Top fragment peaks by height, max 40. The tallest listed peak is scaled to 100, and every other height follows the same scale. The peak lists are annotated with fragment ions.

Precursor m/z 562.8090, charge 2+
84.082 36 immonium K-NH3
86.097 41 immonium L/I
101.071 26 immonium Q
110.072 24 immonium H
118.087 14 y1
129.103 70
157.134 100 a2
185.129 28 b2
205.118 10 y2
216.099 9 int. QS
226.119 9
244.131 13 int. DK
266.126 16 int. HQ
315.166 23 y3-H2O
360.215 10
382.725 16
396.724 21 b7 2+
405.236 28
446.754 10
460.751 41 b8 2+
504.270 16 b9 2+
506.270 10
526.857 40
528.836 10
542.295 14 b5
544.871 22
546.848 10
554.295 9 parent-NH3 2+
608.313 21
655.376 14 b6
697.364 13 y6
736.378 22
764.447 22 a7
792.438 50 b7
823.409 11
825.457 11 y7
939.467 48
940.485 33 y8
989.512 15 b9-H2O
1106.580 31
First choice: ALDKNIHQSV
Assignment confidence: 99%
Alternatives: none found
PTMs: none; Elemental formula: C48H81N15O16; Theoretical neutral mass: 1123.5986 Da; Share of listed intensity explained: 62%; Cleavages seen: 8 of 9; Taxon: Homo sapiens

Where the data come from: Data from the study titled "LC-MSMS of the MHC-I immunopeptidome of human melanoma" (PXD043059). Organism: Homo sapiens. Sample details: extract: MHC class I immunoprecipitated peptides. No protease was added before measurement. The instrument in this experiment was orbitrap.